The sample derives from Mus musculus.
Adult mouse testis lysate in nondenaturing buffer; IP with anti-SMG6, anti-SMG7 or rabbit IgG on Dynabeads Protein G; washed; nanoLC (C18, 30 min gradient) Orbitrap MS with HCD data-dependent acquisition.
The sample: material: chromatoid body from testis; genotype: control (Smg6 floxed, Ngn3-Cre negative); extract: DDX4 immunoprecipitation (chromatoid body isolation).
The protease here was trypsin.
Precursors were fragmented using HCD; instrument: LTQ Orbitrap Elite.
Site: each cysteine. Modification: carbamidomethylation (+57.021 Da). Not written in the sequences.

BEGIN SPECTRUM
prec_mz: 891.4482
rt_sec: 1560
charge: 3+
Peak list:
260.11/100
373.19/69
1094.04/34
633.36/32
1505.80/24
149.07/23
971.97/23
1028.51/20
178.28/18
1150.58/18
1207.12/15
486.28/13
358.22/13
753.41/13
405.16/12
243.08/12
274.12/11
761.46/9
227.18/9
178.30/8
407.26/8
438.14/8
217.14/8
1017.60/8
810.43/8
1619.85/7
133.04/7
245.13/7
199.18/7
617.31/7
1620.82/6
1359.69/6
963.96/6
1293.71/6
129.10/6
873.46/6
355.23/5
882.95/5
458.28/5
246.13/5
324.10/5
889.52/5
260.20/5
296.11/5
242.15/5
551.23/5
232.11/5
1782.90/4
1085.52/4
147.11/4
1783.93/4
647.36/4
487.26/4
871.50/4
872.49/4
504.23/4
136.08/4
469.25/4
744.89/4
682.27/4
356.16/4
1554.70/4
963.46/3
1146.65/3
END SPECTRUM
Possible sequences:
1. MQLIMLCYNPDFEKQKPEFLK (99%)
Modifications: only the fixed ones | Formula: C122H190N28O33S3 | Theoretical neutral mass: 2671.3212 Da | Precursor error: +0.6 ppm | Intensity explained: 86% | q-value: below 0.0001 | Precursor neutral mass: 2671.323 Da | Order taken from the database: M1-Q2, P10-D11, P17-E18
Peak labels:
260.11  b2
373.19  b3
1094.04  y17²⁺
633.36  y5
1505.80  y12
971.97  y15²⁺
1028.51  y16²⁺
1150.58  y18²⁺
1207.12  y19²⁺
486.28  b4
358.22  LIM internal
753.41  y12²⁺
405.16  MLC internal
243.08  b2-NH3
274.12  LC internal
761.46  y6
227.18  LI internal
407.26  y3
438.14  CYN internal
217.14  IM-CO internal
1017.60  y8
810.43  y13²⁺
1619.85  y13
133.04  imm C(cam)
245.13  IM internal
199.18  LI-CO internal
963.96  y15-NH3²⁺ isotope
1293.71  y10
129.10  y1-H2O
355.23  QLI internal
882.95  y14-H2O²⁺
458.28  a4
246.13  LC-CO internal
324.10  CY internal
889.52  y7
260.20  y2
296.11  CY-CO internal
242.15  QL internal
232.11  a2
1782.90  y14
1085.52  y17-NH3²⁺
147.11  y1
647.36  y10²⁺
871.50  y7-H2O
872.49  y7-NH3
136.08  imm Y
469.25  b4-NH3
744.89  y12-NH3²⁺
356.16  b3-NH3
963.46  y15-NH3²⁺
1146.65  y9